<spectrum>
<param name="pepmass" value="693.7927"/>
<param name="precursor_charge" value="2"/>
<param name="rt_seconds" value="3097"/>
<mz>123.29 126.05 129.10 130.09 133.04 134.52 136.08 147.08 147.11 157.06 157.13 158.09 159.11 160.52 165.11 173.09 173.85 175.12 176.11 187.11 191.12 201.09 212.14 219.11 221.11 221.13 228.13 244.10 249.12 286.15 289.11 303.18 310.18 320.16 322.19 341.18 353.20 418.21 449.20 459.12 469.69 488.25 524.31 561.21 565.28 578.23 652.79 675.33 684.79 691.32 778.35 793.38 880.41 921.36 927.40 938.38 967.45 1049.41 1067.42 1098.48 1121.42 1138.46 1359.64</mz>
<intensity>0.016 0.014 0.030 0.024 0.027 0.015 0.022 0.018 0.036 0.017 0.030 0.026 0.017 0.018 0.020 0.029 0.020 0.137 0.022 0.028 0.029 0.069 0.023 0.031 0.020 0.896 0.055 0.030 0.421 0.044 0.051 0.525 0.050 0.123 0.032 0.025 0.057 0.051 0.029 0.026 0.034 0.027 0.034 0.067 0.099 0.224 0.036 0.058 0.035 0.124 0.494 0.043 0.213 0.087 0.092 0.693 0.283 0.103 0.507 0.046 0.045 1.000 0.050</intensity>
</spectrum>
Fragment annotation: y1+ = 175.12, y2+ = 303.18, y3+ = 418.21, y4+ = 578.23, y5+ = 691.32, y6+ = 778.35, y7+ = 938.38, y7++ = 469.69, y8+ = 1067.42, y9+ = 1138.46, b2+ = 249.12, b3+ = 320.16, b4+ = 449.20, y1-NH3+ = 158.09, y2-NH3+ = 286.15, y4-NH3+ = 561.21, y7-NH3+ = 921.36, y8-H2O+ = 1049.41, a2+ = 221.13, parent-H2O++ = 684.79, internal-AE-CO = 173.09, internal-FA-CO = 191.12, internal-AE = 201.09, internal-FA = 219.11, internal-DQ = 244.10, immonium C(cam) = 133.04
Rank 1: TFAEC[+57.0215]SIC[+57.0215]DQR
Probability correct: 99%
Modified residues: carbamidomethylation on C5 and carbamidomethylation on C8 | Mass error: +0.3 ppm | Intensity explained: 77% | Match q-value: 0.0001 | Protein: N-acetyltransferase domain-containing protein (g.21942, A0A1B6FGQ4) | Order not fixed by the main ion series: T1-F2

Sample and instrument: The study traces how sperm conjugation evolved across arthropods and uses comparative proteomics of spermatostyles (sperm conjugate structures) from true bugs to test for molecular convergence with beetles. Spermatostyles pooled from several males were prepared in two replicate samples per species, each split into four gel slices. Recorded for this sample: organism: Cuerna striata; material: spermatostyles (pooled from several males); extract: SDS-PAGE gel slice, in-gel tryptic digest; fraction: gel slice 3. Enzymatic digestion was performed using trypsin. What were the spectra measured on? Orbitrap Fusion Lumos.